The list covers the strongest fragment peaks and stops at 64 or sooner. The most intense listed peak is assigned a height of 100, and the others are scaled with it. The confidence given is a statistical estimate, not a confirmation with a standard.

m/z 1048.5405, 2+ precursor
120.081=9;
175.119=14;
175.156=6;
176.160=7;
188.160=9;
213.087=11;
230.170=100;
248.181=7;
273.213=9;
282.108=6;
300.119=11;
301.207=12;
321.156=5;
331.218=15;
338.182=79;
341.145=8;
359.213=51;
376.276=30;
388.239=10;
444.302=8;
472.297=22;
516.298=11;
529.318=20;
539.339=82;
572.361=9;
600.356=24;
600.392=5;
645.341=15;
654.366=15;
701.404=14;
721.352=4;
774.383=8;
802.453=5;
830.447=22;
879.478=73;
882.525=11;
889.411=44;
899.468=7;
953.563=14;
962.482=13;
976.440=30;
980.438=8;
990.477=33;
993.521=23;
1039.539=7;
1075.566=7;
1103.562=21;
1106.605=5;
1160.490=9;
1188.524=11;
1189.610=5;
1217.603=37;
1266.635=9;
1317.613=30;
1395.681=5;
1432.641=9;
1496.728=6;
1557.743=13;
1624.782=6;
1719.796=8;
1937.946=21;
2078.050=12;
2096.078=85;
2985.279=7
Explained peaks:
| m/z | ion |
|---|---|
| 376.276 | y1 |
| 539.339 | y2 |
| 654.366 | y3 |
| 879.478 | y5 |
| 993.521 | y6 |
| 1106.605 | y7 |
| 1266.635 | y8 |
| 1395.681 | y9 |
| 1496.728 | y10 |
| 1624.782 | y12 |
| 359.213 | b1 |
| 472.297 | b2 |
| 529.318 | b3 |
| 600.356 | b4 |
| 701.404 | b5 |
| 830.447 | b6 |
| 990.477 | b7 |
| 1103.562 | b8 |
| 1217.603 | b9 |
| 1557.743 | b12 |
| 331.218 | a1 |
| 444.302 | a2 |
| 572.361 | a4 |
| 802.453 | a6 |
| 962.482 | a7 |
| 1075.566 | a8 |
| 1189.610 | a9 |
| 1039.539 | precursor-H2O++ |
| 2096.078 | precursor |
| 341.145 | int PQD |
| 230.170 | intact tag |
Candidate: [TMT6plex]-ELGATEC[Carbamidomethyl]INPQDYK[TMT6plex], probability 0.99
Mods: a TMT 6/10/11-plex tag on the N-terminus, carbamidomethylation on C7 and a TMT 6/10/11-plex tag on K14; Chemical formula: C85[13C]8H148N20[15N]2O30S; Precursor mass error: +0.1 ppm; Share of listed intensity explained: 63%; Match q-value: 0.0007; Observed mass: 2095.066 Da

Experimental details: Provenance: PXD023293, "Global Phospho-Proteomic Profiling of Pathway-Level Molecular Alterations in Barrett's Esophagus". Sampled organism(s): Homo sapiens. Conditions of this sample: material: esophageal biopsy; multiplexed: Barrett's esophagus, paired adjacent normal and non-Barrett's control biopsies. Protein digestion was performed with trypsin. The mass spectrometer was Q Exactive HF-X. The software merged each recognised isotope cluster into one peak at charge 1.